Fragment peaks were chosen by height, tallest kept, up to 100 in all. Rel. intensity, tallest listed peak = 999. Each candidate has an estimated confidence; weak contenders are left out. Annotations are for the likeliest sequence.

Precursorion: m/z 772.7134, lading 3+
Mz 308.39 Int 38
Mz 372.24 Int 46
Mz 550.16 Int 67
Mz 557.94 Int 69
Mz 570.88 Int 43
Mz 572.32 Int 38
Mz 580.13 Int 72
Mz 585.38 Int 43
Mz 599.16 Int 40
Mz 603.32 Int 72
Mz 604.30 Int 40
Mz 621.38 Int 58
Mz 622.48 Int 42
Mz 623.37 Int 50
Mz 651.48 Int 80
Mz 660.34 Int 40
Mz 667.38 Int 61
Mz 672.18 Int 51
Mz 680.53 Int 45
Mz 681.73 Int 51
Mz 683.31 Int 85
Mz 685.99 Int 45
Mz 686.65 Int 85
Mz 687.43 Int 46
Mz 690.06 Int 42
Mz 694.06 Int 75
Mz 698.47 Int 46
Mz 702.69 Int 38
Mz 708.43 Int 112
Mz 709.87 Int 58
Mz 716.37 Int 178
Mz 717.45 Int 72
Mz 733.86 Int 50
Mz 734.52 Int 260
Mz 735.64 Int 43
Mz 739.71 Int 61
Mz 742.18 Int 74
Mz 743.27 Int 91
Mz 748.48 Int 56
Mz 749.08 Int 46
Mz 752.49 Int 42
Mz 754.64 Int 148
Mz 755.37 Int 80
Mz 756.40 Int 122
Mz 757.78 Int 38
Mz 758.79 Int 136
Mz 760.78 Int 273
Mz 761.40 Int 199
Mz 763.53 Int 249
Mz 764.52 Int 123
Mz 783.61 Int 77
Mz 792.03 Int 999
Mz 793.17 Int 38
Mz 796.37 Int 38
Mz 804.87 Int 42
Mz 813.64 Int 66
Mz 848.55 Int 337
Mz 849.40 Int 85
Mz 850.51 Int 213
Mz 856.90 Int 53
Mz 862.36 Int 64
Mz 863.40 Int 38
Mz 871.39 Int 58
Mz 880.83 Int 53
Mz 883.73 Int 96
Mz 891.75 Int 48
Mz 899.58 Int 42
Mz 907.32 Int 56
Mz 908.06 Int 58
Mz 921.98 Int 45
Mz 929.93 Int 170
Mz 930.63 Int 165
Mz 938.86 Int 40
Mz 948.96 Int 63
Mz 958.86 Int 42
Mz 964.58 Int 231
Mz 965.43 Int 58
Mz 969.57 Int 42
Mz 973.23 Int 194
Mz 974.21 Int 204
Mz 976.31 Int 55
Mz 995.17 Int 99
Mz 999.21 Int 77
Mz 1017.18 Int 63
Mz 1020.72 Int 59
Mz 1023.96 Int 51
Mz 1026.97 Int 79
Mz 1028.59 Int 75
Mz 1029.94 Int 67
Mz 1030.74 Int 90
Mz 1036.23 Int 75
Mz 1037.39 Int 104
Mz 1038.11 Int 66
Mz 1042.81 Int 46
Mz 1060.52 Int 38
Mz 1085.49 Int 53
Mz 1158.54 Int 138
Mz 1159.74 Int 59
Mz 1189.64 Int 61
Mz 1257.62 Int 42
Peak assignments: y_6 = 651.48, y_7 +G = 708.43, y_8 +Y = 871.39, y_11 +GDD = 1158.54, y_12 +V = 1257.62, y_14^2 +VE = 743.27, y_15^2 +P = 792.03, y_16^2 +L = 848.55, y_17^2 +Y = 929.93, b_6 = 621.38, b_7 +L = 734.52, b_9 +PV = 930.63, y_18-H2O^2 = 964.58, b_7-H2O = 716.37, b_7-H2O 13C = 717.45, b_7 13C = 735.64
Proposed peptides:
- GTVLSYLPVEVGDDYGTQTSSK	0.99
Elemental formula: C101H158N24O38 | Residues the ladder does not order: G1-S5, G12-D14, T17-K22

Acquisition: Organisms in this study: Bathymodiolus thermophilus and Bathymodiolus azoricus. Experimental condition: material: gill tissue. Enzyme: trypsin. MS2 resolution: low (0.5 m/z tolerance).